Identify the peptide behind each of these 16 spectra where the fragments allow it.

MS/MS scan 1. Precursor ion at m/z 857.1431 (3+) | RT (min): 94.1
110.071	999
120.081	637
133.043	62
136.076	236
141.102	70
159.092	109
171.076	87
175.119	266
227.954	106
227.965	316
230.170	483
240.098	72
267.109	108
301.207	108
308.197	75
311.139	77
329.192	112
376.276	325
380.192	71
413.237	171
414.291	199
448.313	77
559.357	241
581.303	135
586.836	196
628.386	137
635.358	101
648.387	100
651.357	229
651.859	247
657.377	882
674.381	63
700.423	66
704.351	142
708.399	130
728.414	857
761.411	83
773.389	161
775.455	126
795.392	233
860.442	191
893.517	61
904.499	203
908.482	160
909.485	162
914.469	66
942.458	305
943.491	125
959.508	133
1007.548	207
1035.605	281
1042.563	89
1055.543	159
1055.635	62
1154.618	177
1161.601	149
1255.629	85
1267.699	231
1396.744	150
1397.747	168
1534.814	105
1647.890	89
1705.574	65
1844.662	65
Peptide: [+229.1629]-ALQDAPPIHELFVFSDIATVR at M+1
Reliability: very high, 99%
Runners-up: nothing close
Molecular formula: C116[13C]4H187N28[15N]O33
Matched intensity: 61%
Order not shown by the fragments: Q3-D4, P6-I8, I17-V20
Fragment assignments:
110.071	immonium H
657.377	b4
728.414	b5
120.081	immonium F
230.170	intact tag
1035.605	b8
175.119	y1
651.859	b10^2+ isotope
559.357	y5
1267.699	y11
651.357	b10^2+
1007.548	y9
904.499	b14^2+
414.291	b2
586.836	b9^2+
1154.618	y10
1397.747	y12 isotope
909.485	y8 isotope
908.482	y8
1396.744	y12
301.207	b1
267.109	int HE
761.411	y7
308.197	int PPI
380.192	int IHE
700.423	a5
674.381	y6

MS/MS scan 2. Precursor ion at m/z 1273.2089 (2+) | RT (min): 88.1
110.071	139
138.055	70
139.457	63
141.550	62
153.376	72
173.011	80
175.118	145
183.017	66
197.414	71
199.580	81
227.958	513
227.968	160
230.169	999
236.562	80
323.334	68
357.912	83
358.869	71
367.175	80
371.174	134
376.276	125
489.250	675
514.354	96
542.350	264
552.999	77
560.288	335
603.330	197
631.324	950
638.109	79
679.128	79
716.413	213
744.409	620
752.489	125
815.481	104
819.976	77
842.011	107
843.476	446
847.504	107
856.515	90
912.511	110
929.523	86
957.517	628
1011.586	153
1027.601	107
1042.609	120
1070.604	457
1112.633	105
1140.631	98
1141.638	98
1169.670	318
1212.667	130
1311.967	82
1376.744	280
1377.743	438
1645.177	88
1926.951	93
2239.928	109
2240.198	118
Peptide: [+229.1629]-SGDAAIVNLVPSK[+229.1629]PLC[+57.0215]VEAF
Reliability: high, 90%
Runners-up: nothing close
Molecular formula: C109[13C]8H191N25[15N]2O33S
Matched intensity: 67%
Order not shown by the fragments: S1-D3, P11-F20
Fragment assignments:
230.169	intact tag
631.324	b5
489.250	b3
957.517	b8
744.409	b6
1070.604	b9
843.476	b7
1377.743	y10 isotope
560.288	b4
1169.670	b10
1376.744	y10
542.350	int PSK[+229.1629]
716.413	a6
603.330	a5
371.174	int PLC[+57.0215]
752.489	int PSK[+229.1629]PL
1042.609	a9
912.511	int PSK[+229.1629]PLC[+57.0215]
847.504	b13-NH3^2+
815.481	a7
929.523	a8

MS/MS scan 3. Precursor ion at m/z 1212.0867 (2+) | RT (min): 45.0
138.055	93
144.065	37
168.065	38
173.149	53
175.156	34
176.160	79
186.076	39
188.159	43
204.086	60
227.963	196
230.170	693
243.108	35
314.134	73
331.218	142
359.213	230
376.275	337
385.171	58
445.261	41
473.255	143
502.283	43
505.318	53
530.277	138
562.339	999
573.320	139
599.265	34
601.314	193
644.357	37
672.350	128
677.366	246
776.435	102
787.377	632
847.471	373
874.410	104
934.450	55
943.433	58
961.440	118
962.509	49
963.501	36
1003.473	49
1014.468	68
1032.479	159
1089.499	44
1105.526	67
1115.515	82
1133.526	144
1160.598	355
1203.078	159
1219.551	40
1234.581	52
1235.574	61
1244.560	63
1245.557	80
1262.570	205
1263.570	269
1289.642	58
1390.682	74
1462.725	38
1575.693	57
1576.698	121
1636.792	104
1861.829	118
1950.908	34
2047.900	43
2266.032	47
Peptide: [+229.1629]-ENGAADSSATEPTDAVDGEK[+229.1629] at M+1
Reliability: very high, 99%
Runners-up: nothing close
Molecular formula: C93[13C]8H162N24[15N]2O42
Matched intensity: 84%
Order not shown by the fragments: P12-D14
Fragment assignments:
562.339	y3
230.170	intact tag
787.377	b6
847.471	y6
1160.598	y9
376.275	y1
1263.570	b11 isotope
677.366	y4
359.213	b1
1262.570	b11
601.314	b4
1032.479	b9
1203.078	precursor-NH3^2+
1133.526	b10
473.255	b2
331.218	a1
573.320	a4
530.277	b3
672.350	b5
1576.698	b14 isotope
961.440	b8
874.410	b7
776.435	y5
1115.515	b10-H2O
1245.557	b11-H2O isotope
1390.682	y11
314.134	int PTD
1014.468	b9-H2O
1105.526	a10
1244.560	b11-H2O
1235.574	a11 isotope
1289.642	y10
943.433	b8-H2O
385.171	int PTDA
1575.693	b14
505.318	y2
1234.581	a11
502.283	a3
445.261	a2
644.357	a5
243.108	int NGA
599.265	int PTDAVD

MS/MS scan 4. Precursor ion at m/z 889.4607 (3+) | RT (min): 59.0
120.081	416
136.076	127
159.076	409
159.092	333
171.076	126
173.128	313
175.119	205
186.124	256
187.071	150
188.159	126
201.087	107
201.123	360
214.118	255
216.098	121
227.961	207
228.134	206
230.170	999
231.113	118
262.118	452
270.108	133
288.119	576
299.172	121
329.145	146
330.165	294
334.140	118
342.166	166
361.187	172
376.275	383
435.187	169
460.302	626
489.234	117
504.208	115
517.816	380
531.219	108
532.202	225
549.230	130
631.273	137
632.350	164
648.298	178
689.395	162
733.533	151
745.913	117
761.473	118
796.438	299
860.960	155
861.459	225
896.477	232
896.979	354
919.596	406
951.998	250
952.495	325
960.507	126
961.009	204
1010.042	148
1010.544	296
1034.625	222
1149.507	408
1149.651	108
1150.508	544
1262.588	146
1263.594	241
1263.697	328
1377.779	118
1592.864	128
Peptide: TGEFNVVQAETNINDDGEK[+229.1629]K[+229.1629]
Reliability: very high, 99%
Runners-up: nothing close
Molecular formula: C108[13C]8H186N28[15N]2O41
Matched intensity: 71%
Order not shown by the fragments: T1-G2, N12-I13, G17-E18
Fragment assignments:
230.170	intact tag
460.302	y4^2+
288.119	b3
262.118	int FN
120.081	immonium F
159.076	b2
919.596	y4
376.275	y1
517.816	y5^2+
896.979	y12^2+ isotope
1263.697	y7
952.495	y13-NH3^2+ isotope
796.438	y10^2+
1010.544	y14^2+ isotope
186.124	int NV-CO
214.118	int NV
951.998	y13-NH3^2+
896.477	y12^2+
532.202	b5-NH3
861.459	y11^2+ isotope
1034.625	y5
228.134	int VQ
961.009	y13^2+ isotope
648.298	b6
361.187	int FNV
435.187	b4
632.350	y7^2+
860.960	y11^2+
733.533	y2
187.071	int GE
1010.042	y14^2+
329.145	int QAE
631.273	b6-NH3
270.108	b3-H2O
549.230	b5
960.507	y13^2+
299.172	int VQA
216.098	int TN
334.140	int GEF
745.913	y9^2+
1149.651	y6
531.219	b5-H2O
201.087	int AE

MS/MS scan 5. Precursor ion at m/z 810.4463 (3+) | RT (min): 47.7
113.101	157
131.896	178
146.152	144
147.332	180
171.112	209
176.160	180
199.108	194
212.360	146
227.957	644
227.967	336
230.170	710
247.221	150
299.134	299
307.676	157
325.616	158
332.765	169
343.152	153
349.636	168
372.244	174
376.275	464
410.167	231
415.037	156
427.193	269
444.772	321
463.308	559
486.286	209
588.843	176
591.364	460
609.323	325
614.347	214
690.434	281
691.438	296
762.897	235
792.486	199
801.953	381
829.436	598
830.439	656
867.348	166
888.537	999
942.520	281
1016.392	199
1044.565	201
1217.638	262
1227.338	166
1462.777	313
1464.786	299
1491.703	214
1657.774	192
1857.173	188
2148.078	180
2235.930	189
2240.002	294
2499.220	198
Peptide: [+229.1629]-AANQSQITAGPSNAPTVQSK[+229.1629] at M+1
Reliability: very high, 99%
Runners-up: nothing close
Molecular formula: C97[13C]8H176N28[15N]2O35
Matched intensity: 44%
Order not shown by the fragments: A1-A2, S5-Q6, T8-A14, P15-T16
Fragment assignments:
888.537	y6
230.170	intact tag
830.439	b6 isotope
829.436	b6
463.308	y2
376.275	y1
591.364	y3
444.772	y6^2+
299.134	int PSN
691.438	y4 isotope
690.434	y4
942.520	b7
614.347	b4
486.286	b3
372.244	b2

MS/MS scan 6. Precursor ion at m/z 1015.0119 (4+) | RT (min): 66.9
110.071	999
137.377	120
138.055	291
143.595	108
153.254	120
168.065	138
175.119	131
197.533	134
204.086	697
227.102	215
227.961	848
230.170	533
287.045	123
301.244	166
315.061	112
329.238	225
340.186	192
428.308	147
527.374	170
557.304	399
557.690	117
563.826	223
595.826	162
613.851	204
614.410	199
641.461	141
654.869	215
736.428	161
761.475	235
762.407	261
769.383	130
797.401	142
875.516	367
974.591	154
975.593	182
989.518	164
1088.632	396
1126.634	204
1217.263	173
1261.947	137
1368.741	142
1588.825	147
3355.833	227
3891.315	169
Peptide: [+229.1629]-VVVSFNVNHTVDSEEEPEINPNADK[+229.1629]PDLGEM[+15.9949]R at M+2
Reliability: moderate, 70%
Runners-up: [+229.1629]-VVVSFNVNHTVDSEEEPEINPNADK[+229.1629]P[+15.9949]DLGEMR at M+2 (very low, 15%)
Fragment assignments, taking the likeliest candidate:
110.071	immonium H
230.170	intact tag
557.304	y5-CH4SO
1088.632	b8
875.516	b6
762.407	b12-NH3^2+
761.475	b5
329.238	b1
563.826	y8-CH4SO^2+
654.869	b10-H2O^2+
614.410	b4
340.186	int PEI
975.593	b7 isotope
527.374	b3
301.244	a1
595.826	y8^2+
974.591	b7
428.308	b2
175.119	y1
769.383	y7-CH4SO

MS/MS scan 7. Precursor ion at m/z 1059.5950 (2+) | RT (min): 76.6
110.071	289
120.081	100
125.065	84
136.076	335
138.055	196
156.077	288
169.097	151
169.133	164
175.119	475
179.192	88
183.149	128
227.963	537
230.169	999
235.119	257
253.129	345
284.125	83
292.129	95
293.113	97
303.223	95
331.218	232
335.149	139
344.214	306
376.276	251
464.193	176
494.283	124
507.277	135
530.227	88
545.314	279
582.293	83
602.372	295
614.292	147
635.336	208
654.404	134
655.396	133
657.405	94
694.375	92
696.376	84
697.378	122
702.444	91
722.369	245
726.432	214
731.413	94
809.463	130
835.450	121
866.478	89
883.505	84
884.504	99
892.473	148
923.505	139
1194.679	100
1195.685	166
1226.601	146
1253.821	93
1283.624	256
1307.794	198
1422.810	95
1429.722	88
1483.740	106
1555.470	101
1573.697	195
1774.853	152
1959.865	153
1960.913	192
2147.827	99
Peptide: [+229.1629]-TYTTINPLTPELGAQLR at M+1
Reliability: very high, 99%
Runners-up: nothing close
Molecular formula: C92[13C]4H158N23[15N]O29
Matched intensity: 29%
Order not shown by the fragments: P7-T9, P10-E11, L12-L16
Fragment assignments:
230.169	intact tag
175.119	y1
136.076	immonium Y
331.218	b1
1195.685	y11 isotope
923.505	b6
809.463	b5
494.283	b2
697.378	b4 isotope
1194.679	y11
884.504	y8 isotope
303.223	a1
657.405	y6
866.478	y8-NH3
696.376	b4
883.505	y8

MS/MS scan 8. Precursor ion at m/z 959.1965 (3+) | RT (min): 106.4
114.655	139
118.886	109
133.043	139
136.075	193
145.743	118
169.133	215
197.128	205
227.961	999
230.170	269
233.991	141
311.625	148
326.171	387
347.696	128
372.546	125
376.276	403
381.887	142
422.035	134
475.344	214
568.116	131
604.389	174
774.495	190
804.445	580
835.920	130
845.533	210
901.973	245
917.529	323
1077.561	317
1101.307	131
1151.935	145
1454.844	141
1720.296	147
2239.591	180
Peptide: [+229.1629]-FQLGEIC[+57.0215]PVEITNALDAGLEVK[+229.1629] at M+1
Reliability: high, 90%
Runners-up: nothing close
Molecular formula: C123[13C]8H214N28[15N]2O39S
Matched intensity: 46%
Order not shown by the fragments: F1-E5, P8-D16, G18-L19
Fragment assignments:
804.445	b5
376.276	y1
326.171	int PVE
917.529	b6
1077.561	b7
230.170	intact tag
475.344	y2
845.533	y6
774.495	y5
604.389	y3
1454.844	y12-H2O
133.043	immonium C(cam)

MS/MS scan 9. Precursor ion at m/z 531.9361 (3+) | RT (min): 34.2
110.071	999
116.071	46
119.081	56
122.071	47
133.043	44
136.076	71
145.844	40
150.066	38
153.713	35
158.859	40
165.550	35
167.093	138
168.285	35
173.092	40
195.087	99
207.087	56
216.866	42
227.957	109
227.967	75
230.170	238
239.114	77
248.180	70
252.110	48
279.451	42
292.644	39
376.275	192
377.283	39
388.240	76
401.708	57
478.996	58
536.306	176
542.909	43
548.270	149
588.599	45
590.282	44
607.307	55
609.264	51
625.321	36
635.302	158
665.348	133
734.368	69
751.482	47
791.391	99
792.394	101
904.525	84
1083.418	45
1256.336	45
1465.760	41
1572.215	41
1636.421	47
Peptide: [+229.1629]-SAC[+57.0215]SVGHEC[+57.0215]K[+229.1629] at M+1
Reliability: very high, 99%
Runners-up: nothing close
Molecular formula: C59[13C]8H111N17[15N]2O21S2
Matched intensity: 63%
Order not shown by the fragments: S1-A2
Fragment assignments:
110.071	immonium H
230.170	intact tag
376.275	y1
536.306	y2
635.302	b4
548.270	b3
167.093	int GH-CO
665.348	y3
792.394	b6 isotope
195.087	int GH
791.391	b6
388.240	b2
734.368	b5
401.708	y4^2+
607.307	a4
609.264	b9^2+
133.043	immonium C(cam)

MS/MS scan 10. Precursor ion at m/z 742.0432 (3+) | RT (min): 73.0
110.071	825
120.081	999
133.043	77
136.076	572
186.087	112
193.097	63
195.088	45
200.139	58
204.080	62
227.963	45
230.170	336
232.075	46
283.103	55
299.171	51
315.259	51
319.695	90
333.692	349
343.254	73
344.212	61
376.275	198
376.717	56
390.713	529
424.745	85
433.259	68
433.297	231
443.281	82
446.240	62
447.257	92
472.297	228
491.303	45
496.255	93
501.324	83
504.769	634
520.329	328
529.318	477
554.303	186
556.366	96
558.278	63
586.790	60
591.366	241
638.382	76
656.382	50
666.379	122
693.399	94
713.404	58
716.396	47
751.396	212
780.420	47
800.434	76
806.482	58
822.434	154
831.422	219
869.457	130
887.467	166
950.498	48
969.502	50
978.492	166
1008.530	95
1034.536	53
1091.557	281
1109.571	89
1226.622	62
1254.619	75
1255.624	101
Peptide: [+229.1629]-IEPSGSSFGYFAC[+57.0215]ASGK[+229.1629] at M+1
Reliability: very high, 99%
Runners-up: nothing close
Molecular formula: C94[13C]8H153N21[15N]2O30S
Matched intensity: 48%
Order not shown by the fragments: P3-S4
Fragment assignments:
120.081	immonium F
136.076	immonium Y
230.170	intact tag
520.329	y3
1091.557	b9
591.366	y4
433.297	y2
472.297	b2
751.396	y5
376.275	y1
887.467	b7
822.434	y6
869.457	b7-H2O
1255.624	b10 isotope
133.043	immonium C(cam)
800.434	b6
1254.619	b10
343.254	b1
558.278	y8-NH3^2+
204.080	int AC[+57.0215]-CO
1226.622	a10
586.790	y9-NH3^2+
713.404	b5
1034.536	b8
315.259	a1
969.502	y7
656.382	b4
232.075	int AC[+57.0215]

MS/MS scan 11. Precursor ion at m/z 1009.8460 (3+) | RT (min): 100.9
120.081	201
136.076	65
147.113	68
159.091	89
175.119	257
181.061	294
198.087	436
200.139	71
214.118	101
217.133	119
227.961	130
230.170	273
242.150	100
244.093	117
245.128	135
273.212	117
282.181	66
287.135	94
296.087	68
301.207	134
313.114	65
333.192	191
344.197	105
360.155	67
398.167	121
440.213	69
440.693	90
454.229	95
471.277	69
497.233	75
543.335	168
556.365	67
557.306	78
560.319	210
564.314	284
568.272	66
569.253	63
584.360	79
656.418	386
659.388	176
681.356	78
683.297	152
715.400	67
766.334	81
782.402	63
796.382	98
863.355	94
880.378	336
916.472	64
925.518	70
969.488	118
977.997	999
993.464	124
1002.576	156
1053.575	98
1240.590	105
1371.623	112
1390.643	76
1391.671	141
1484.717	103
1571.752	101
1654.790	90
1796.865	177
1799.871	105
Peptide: [+229.1629]-ALEIPGDQLEATVAGLQEYGEYQFR at M+1
Reliability: very low, 30%
Runners-up: [+229.1629]-ALEIPGDQLEATVAGLQEYGEYQ[+0.9840]FR (very low, 25%); [+229.1629]-ALEIPGDQLEATVAGLQ[+0.9840]EYGEYQFR (very low, 20%)
Fragment assignments, taking the likeliest candidate:
656.418	b4
230.170	intact tag
175.119	y1
120.081	immonium F
543.335	b3
301.207	b1
273.212	a1
1371.623	y11-H2O
1053.575	b8
925.518	b7
136.076	immonium Y

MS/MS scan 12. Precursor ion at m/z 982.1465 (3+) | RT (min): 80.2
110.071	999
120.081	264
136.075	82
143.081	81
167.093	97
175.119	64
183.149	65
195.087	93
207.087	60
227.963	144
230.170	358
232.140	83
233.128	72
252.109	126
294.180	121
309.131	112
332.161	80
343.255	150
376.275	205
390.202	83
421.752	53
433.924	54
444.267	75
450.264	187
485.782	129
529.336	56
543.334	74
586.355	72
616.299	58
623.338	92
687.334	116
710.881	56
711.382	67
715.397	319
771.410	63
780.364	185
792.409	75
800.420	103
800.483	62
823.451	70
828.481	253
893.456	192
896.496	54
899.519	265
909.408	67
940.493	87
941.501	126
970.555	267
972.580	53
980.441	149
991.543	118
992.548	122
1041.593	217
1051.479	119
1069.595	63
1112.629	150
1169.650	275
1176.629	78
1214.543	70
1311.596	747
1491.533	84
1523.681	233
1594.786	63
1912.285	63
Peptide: [+229.1629]-LWGELAAAAGHNPDPYAAEYQQEGR at M+1
Reliability: very high, 99%
Runners-up: nothing close
Molecular formula: C128[13C]4H192N35[15N]O41
Matched intensity: 65%
Order not shown by the fragments: H11-N12, P13-D14, Y20-E23
Fragment assignments:
110.071	immonium H
1311.596	y11
230.170	intact tag
715.397	b4
1169.650	b10
970.555	b7
899.519	b6
828.481	b5
1523.681	y13
1041.593	b8
780.364	y6
1112.629	b9
343.255	b1
980.441	y8
252.109	int HN
1051.479	y9
309.131	int GHN
167.093	int GH-CO
195.087	int GH
232.140	y2
136.075	immonium Y
143.081	int AA
332.161	int PYA
586.355	b3
1214.543	y10
909.408	y7
711.382	b12^2+ isotope
175.119	y1
800.483	a5
529.336	b2
710.881	b12^2+

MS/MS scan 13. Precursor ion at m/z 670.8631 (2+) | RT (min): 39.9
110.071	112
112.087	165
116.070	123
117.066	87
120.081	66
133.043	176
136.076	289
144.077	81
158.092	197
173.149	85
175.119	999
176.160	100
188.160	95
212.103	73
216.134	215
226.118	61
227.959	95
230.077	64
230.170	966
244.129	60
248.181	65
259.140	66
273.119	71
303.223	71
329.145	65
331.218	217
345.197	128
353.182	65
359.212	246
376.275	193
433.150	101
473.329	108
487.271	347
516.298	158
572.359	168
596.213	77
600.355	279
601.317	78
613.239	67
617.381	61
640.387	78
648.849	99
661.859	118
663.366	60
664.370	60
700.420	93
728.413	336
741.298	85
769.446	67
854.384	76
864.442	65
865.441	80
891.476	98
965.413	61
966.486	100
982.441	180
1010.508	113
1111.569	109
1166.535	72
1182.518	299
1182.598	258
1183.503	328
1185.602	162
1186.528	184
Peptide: [+229.1629]-TGQFSNTVTR at M+1
Reliability: very high, 99%
Runners-up: nothing close
Molecular formula: C54[13C]4H95N16[15N]O19
Matched intensity: 32%
Order not shown by the fragments: G2-Q3, S5-N6, T7-T9
Fragment assignments:
175.119	y1
230.170	intact tag
331.218	b1
158.092	y1-NH3
112.087	immonium R-NH3
516.298	b3
865.441	b6 isotope
303.223	a1
120.081	immonium F
259.140	y2-NH3
864.442	b6
664.370	b4 isotope
663.366	b4

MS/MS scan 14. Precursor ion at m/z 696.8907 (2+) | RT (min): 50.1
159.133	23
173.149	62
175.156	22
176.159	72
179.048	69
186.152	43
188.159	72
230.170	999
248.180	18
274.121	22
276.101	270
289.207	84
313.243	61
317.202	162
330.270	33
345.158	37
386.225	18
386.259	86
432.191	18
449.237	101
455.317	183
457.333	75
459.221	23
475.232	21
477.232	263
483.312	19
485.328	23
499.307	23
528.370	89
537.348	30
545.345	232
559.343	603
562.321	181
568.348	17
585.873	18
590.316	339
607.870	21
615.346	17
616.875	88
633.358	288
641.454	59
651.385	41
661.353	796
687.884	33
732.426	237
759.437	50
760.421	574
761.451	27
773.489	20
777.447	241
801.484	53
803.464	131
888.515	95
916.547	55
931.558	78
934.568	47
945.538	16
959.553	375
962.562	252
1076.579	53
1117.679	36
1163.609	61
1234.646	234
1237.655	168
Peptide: [+229.1629]-SC[+57.0215]LAVK[+229.1629]PC[+57.0215]
Reliability: very high, 99%
Runners-up: nothing close
Molecular formula: C54[13C]8H107N13[15N]2O16S2
Matched intensity: 68%
Order not shown by the fragments: none
Fragment assignments:
230.170	intact tag
661.353	b4
559.343	b6^2+
760.421	b5
590.316	b3
633.358	y3
276.101	y2
477.232	b2
732.426	y4
455.317	int K[+229.1629]P
562.321	a3
317.202	b1
803.464	y5
449.237	a2
528.370	int AVK[+229.1629]
289.207	a1
457.333	int VK[+229.1629]
179.048	y1
641.454	int LAVK[+229.1629]
916.547	y6
1076.579	y7
345.158	int C[+57.0215]LA
1117.679	b6
687.884	precursor-H2O^2+
459.221	b2-H2O
274.121	int C[+57.0215]L
607.870	b7^2+
615.346	y3-H2O

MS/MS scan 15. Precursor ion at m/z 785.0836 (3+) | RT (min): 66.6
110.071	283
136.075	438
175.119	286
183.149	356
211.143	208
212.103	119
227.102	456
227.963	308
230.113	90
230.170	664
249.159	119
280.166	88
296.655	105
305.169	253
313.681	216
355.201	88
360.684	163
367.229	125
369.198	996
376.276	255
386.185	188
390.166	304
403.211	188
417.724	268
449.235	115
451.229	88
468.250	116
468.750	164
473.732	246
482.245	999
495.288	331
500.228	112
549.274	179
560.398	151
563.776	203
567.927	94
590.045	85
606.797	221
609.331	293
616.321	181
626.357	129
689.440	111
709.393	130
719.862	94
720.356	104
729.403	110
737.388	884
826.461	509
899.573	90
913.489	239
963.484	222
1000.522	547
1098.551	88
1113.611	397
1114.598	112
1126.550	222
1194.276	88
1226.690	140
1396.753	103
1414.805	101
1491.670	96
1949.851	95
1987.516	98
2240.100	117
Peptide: [+229.1629]-HQNQPEYIISSPIVNPMR at M+1
Reliability: very high, 99%
Runners-up: nothing close
Molecular formula: C101[13C]4H167N28[15N]O30S
Matched intensity: 76%
Order not shown by the fragments: V14-N15, P16-M17
Fragment assignments:
482.245	b6^2+
369.198	b4^2+
737.388	b4
230.170	intact tag
1000.522	y9
826.461	y7
227.102	int PE
136.075	immonium Y
1113.611	y10
183.149	int PI-CO
495.288	b2
390.166	int PEY
609.331	b3
175.119	y1
110.071	immonium H
417.724	b5^2+
305.169	b3^2+
473.732	b6-NH3^2+
913.489	y8
1126.550	b7
963.484	b6
211.143	int PI
563.776	b7^2+
386.185	y3-NH3
403.211	y3
616.321	y5
360.684	b4-NH3^2+
1226.690	y11
709.393	a4
367.229	b1
212.103	int NP
500.228	y4-NH3
729.403	y6
296.655	b3-NH3^2+
720.356	b4-NH3
1098.551	a7

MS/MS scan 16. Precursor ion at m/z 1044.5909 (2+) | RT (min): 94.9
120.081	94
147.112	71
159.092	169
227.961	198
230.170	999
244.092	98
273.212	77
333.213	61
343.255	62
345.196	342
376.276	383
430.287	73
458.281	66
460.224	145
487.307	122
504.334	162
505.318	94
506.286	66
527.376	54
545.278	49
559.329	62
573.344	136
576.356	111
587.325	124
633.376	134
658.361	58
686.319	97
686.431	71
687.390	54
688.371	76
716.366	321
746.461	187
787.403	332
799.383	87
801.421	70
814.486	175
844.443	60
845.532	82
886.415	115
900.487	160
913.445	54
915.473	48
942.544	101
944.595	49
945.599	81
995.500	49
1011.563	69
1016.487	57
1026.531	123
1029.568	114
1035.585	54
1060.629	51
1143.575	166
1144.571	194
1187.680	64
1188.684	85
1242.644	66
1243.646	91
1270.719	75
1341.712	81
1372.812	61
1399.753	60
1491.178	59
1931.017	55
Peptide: [+229.1629]-DIEEAIQDVVLEQK[+229.1629] at M+1
Reliability: very high, 99%
Runners-up: nothing close
Molecular formula: C86[13C]8H157N19[15N]2O31
Matched intensity: 58%
Order not shown by the fragments: Q7-D8
Fragment assignments:
230.170	intact tag
376.276	y1
345.196	b1
787.403	b5
716.366	b4
1144.571	b8 isotope
746.461	y4
1143.575	b8
504.334	y2
900.487	b6
633.376	y3
587.325	b3
487.307	y2-NH3
1243.646	b9 isotope
1188.684	y8 isotope
845.532	y5
1341.712	b10
945.599	y6 isotope
688.371	a4
430.287	a2
458.281	b2
1242.644	b9
1187.680	y8
559.329	a3
944.595	y6

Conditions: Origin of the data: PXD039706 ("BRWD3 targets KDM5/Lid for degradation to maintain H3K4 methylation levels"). Organism of origin: Drosophila melanogaster. Digestion of the proteins employed trypsin. The peptide ions were fragmented by HCD; the mass spectrometer was Orbitrap Fusion.